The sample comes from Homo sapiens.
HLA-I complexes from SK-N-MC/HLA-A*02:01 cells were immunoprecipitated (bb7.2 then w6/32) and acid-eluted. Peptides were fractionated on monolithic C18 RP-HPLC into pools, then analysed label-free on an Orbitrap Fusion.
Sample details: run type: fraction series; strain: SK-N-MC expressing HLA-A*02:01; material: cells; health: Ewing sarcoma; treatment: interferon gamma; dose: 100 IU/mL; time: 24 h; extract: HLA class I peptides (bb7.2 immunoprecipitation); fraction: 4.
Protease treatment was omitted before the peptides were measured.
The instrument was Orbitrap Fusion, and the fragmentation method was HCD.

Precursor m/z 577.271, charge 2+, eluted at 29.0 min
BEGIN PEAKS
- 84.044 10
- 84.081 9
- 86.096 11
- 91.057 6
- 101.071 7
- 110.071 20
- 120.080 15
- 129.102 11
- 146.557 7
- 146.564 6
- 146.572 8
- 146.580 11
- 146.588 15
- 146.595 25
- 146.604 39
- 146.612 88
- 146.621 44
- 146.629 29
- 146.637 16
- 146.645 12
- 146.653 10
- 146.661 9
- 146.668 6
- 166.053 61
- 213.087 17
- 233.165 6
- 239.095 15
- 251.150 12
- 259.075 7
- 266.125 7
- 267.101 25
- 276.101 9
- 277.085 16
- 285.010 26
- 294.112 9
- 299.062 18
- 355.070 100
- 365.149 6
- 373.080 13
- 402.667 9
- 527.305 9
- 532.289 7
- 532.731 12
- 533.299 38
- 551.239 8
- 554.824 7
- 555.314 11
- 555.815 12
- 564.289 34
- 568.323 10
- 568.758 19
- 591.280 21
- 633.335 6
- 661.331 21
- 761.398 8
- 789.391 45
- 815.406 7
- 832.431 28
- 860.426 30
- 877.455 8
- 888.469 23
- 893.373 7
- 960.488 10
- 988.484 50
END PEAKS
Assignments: 166.05: y1 | 294.11: y2 | 365.15: y3 | 893.37: y7 | 532.29: b4 | 661.33: b5 | 789.39: b6 | 860.43: b7 | 988.48: b8 | 276.10: y2-H2O | 277.09: y2-NH3 | 233.17: a2 | 633.34: a5 | 761.40: a6 | 832.43: a7 | 960.49: a8 | 568.76: p-NH3^2 | 84.04: immonium E-H2O | 86.10: immonium L/I | 101.07: immonium Q | 120.08: immonium F
Candidates, best first:
1) FLRDEQAQM[Oxidation], firm, 99%
Mods: oxidation on M9; Molecular formula: C48H76N14O17S; Calculated mass: 1152.5234 Da; Bond coverage: 6 of 8; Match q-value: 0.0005; Protein match: Glutamate-rich WD repeat-containing protein 1 (GRWD1, Q9BQ67); Position in protein: 196-204; Organism: Homo sapiens